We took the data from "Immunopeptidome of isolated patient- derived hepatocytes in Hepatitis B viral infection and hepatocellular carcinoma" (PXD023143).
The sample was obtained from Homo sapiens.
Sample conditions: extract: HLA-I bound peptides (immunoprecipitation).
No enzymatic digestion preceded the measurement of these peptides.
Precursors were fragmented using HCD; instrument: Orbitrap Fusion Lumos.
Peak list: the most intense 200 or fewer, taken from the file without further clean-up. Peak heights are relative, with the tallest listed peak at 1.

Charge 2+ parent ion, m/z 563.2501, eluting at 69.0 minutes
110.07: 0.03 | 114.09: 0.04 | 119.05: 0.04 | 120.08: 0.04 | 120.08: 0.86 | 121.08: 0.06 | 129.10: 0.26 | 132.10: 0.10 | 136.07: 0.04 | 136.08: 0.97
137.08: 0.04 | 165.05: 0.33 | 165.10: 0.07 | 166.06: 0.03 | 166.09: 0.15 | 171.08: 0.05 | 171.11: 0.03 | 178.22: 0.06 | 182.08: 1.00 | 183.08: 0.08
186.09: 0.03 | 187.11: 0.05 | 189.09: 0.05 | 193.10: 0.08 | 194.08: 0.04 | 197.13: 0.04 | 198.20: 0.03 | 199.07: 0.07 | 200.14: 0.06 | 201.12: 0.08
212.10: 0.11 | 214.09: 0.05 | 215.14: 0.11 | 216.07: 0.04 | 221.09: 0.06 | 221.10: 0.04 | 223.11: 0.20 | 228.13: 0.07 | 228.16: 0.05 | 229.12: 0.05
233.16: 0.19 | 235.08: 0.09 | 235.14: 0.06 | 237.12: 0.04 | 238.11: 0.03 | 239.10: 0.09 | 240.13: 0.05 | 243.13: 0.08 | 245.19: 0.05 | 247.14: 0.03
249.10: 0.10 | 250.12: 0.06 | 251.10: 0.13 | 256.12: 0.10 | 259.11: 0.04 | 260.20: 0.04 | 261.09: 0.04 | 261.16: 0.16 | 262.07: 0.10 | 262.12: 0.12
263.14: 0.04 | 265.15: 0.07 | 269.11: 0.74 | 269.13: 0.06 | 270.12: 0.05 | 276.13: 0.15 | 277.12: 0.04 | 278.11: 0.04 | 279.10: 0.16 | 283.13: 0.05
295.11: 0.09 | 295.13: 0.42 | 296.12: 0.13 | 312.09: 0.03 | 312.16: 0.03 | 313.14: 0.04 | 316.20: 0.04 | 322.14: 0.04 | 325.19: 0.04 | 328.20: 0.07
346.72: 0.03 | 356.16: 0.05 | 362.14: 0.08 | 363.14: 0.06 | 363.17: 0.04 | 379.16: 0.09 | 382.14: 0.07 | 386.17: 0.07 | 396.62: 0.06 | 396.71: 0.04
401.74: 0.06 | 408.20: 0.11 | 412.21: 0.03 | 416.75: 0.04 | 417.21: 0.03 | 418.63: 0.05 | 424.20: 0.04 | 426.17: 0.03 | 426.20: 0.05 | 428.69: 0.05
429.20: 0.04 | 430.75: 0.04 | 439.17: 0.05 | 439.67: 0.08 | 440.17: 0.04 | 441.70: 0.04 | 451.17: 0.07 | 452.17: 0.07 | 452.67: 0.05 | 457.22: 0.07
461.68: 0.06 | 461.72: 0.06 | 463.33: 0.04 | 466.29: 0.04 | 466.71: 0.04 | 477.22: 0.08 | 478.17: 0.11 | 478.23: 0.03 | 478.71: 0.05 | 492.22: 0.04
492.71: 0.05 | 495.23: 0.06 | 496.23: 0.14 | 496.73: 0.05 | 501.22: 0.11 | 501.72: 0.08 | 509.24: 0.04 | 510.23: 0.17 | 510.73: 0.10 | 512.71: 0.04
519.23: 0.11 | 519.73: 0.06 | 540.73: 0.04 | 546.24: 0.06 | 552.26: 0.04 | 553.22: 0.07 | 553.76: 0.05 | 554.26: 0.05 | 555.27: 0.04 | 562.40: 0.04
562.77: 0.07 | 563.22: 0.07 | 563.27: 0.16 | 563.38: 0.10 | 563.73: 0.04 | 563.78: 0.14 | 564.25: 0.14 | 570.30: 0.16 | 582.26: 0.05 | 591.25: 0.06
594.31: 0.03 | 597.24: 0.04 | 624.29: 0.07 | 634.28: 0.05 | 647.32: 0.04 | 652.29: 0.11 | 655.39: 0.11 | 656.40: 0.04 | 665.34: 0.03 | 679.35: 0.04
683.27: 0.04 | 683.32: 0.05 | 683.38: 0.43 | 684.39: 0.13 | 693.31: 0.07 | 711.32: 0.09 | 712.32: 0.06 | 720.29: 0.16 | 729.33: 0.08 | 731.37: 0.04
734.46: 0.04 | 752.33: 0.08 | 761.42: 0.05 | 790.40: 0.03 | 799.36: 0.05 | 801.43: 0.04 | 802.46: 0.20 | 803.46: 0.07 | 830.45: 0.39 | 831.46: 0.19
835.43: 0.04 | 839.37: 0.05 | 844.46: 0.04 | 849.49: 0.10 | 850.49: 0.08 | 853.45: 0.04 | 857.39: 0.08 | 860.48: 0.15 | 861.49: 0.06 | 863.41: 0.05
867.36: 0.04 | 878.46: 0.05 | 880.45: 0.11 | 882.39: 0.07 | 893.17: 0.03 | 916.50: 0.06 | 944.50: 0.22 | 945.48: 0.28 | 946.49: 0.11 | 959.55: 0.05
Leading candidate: LFM[+15.9949]SSFQSY [confident]
PTMs: oxidation on M3
Calculated mass: 1124.4848 Da
Matched intensity: 28%
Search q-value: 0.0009
Protein match: Interleukin-32 (IL32, P24001)
Species: Homo sapiens
Residues the ladder does not order: L1-F2
Explained peaks:
ion	m/z
immonium F	120.08
immonium F iso1	121.08
immonium Y	136.08
immonium Y iso1	137.08
y1	182.08
y1 iso1	183.08
a2	233.16
y2-H2O	251.10
b2	261.16
y2	269.11
y2 iso1	270.12
internal SSF	322.14
internal SFQ	363.17
y3-H2O	379.16
internal FM[+15.9949]S	382.14
b3	408.20
b4-H2O	477.22
b4	495.23
a5	554.26
b5	582.26
b6-H2O	711.32
b6-H2O iso1	712.32
b6	729.33
b7-H2O	839.37
b7	857.39